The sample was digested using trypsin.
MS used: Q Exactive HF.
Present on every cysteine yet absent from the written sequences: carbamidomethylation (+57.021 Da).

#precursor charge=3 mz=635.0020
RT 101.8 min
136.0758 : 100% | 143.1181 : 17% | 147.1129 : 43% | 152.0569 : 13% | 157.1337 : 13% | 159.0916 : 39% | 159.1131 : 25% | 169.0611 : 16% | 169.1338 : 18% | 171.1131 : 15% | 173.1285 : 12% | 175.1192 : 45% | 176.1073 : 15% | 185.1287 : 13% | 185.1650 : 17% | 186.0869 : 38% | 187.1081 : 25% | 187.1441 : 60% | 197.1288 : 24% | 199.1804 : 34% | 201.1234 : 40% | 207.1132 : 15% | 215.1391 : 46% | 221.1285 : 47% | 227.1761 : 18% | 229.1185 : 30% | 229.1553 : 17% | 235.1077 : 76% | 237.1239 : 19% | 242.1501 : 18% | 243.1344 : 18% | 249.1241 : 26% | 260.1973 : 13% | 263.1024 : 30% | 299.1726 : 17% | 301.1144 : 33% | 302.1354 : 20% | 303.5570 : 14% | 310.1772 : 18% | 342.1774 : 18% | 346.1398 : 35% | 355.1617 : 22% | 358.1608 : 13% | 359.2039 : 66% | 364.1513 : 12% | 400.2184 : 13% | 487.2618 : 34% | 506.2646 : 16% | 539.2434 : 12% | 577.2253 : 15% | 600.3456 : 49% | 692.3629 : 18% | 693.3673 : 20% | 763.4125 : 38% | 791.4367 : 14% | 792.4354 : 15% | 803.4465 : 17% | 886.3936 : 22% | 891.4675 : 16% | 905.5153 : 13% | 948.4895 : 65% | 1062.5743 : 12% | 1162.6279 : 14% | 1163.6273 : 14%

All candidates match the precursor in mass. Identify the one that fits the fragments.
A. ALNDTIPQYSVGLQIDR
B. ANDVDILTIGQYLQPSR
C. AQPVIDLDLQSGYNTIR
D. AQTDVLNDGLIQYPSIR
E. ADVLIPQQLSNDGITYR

B, sequence ANDVDILTIGQYLQPSR. In terms of matched b and y ions, the counts are 3 for A, 10 for B, 1 for C, 2 for D and 1 for E.

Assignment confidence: 99%
Fragment assignments: y1 175.1192, y3 359.2039, y4 487.2618, y5 600.3456, y6 763.4125, y7 891.4675, y8 948.4895, y10 1162.6279, b2 186.0869, b3 301.1144, y3-NH3 342.1774, b2-NH3 169.0611, IGQ internal 299.1726, TIGQ internal 400.2184, Y immonium 136.0758, y10 13C 1163.6273